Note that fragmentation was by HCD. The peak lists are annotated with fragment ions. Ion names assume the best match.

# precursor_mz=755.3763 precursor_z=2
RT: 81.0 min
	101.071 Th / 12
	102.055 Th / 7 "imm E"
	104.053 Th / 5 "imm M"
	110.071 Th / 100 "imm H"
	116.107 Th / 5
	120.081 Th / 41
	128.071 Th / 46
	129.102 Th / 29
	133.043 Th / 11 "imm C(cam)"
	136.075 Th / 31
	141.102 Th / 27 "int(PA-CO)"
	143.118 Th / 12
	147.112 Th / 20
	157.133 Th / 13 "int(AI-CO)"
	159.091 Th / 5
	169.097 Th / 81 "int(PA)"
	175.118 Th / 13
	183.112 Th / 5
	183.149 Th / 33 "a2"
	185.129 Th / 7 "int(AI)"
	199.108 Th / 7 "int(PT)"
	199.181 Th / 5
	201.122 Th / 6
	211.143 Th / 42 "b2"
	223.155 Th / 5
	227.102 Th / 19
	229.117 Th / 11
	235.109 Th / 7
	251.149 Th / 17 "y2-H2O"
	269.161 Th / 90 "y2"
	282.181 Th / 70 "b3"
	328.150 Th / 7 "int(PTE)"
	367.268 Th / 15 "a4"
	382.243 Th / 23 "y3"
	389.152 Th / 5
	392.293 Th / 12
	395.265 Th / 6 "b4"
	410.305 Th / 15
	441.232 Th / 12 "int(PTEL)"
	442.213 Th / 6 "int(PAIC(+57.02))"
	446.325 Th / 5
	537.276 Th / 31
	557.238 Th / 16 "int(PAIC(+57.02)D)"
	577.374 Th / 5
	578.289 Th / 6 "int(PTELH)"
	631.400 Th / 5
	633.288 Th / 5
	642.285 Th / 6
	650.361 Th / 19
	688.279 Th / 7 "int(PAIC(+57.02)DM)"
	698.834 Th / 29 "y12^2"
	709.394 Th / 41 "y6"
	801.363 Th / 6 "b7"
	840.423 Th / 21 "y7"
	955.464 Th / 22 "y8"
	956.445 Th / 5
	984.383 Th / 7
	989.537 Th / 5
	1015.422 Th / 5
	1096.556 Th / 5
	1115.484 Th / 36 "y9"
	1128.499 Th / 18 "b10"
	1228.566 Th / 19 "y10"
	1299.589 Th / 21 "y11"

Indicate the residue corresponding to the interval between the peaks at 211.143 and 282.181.
Taking the difference yields 71.038, in agreement with alanine (A), residue mass 71.037.

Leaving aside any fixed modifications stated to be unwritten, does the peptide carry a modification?
Yes, carbamidomethylation on C5.

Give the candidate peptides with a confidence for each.
IPAIC(+57.02)DMPTELHI
Confidence in the match: 99%
Competing matches: none close

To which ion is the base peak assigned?
The peak at m/z 110.071 comes from imm H, that is, the immonium ion of histidine.

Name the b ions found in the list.
b2, b3, b4, b7 and b10.

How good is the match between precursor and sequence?
Error +0.9 ppm vs. calculated m/z 755.3756.

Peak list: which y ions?
y2, y3, y6, y7, y8, y9, y10, y11 and y12.